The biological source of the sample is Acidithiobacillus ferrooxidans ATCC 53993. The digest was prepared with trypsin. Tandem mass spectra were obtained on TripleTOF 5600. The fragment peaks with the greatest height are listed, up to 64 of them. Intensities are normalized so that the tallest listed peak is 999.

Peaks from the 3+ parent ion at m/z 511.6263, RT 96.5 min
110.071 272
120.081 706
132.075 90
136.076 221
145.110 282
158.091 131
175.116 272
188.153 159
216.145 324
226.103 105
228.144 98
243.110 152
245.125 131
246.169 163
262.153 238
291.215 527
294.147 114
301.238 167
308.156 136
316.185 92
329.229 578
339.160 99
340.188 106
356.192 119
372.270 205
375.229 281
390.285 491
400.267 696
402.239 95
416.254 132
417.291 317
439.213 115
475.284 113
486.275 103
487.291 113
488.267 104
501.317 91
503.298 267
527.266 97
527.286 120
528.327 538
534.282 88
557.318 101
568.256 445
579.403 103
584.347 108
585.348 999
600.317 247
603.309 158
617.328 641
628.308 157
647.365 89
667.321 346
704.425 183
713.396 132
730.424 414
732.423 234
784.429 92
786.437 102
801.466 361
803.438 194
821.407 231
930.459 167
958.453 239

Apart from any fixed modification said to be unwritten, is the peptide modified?
Yes, it bears an iTRAQ 4-plex tag on the N-terminus.

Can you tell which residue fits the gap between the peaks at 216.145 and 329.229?
That is a gap of 113.084, so it matches leucine or isoleucine (L/I) (residue mass 113.084).

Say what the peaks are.
120.081 = immonium F, 145.110 = tag ion, 158.091 = y1-NH3, 175.116 = y1, 188.153 = a1, 216.145 = b1, 243.110 = internal NQ, 245.125 = y2-NH3, 262.153 = y2, 301.238 = a2, 329.229 = b2, 356.192 = internal LNQ, 372.270 = a3, 375.229 = y3, 400.267 = b3, 486.275 = y4-NH3, 503.298 = y4, 528.327 = b4, 585.348 = b5, 600.317 = y5-NH3, 617.328 = y5, 704.425 = a6, 713.396 = y6-NH3, 730.424 = y6, 732.423 = b6, 784.429 = y7-NH3, 786.437 = b7-NH3, 801.466 = y7, 803.438 = b7

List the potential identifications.
[iTRAQ4plex]-ALAQGFALNQISR
Match confidence: 0.99

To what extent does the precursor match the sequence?
-1.4 ppm, based on a calculated m/z of 511.6270.

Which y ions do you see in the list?
y1, y2, y3, y4, y5, y6 and y7.